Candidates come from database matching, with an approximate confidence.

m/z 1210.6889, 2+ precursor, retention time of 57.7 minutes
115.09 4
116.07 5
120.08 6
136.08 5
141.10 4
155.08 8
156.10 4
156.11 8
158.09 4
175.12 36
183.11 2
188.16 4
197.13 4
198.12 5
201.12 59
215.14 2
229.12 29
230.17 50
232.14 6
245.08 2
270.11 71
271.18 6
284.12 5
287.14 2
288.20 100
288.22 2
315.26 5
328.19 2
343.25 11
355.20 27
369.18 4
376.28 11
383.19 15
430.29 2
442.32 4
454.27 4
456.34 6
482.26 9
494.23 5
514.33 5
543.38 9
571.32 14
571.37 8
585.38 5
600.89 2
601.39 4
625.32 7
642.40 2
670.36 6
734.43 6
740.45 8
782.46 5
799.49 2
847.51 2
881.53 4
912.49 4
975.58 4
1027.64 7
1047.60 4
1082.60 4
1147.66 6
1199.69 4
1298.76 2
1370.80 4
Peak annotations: 175.12 (y1 +R), 288.20 (y2 +I), 571.32 (y5 +PAD), 1027.64 (y7 +K[+229.1629]V), 1199.69 (y9 +GD), 1298.76 (y10 +V), 229.12 (b2 +DI), 328.19 (b3 +V), 482.26 (b5 +PG), 158.09 (y1-NH3), 271.18 (y2-NH3), 201.12 (a2), 454.27 (a5), 155.08 (int(PG)), 197.13 (int(VP)), 270.11 (int(PGD)), 284.12 (int(PAD)), 369.18 (int(VPGD)), 383.19 (int(PGDI)), 230.17 (cleaved tag)
First choice: DIVPGDIVEIAVGDK[+229.1629]VPADIR (prob. 55%)

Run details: The sample originates from Mus musculus. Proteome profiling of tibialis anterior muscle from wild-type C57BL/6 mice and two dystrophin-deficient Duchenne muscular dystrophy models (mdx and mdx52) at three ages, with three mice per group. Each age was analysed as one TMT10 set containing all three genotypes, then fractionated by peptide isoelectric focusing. Experimental condition: strain: C57BL/6 background; material: tibialis anterior muscle; health: mixed: healthy and Duchenne muscular dystrophy models; time: 80 weeks of age; multiplexed genotypes: wild type, mdx, mdx52 (3 mice each); fraction: IEF fraction 12. Proteins were digested with trypsin. Measured on Q Exactive (HCD).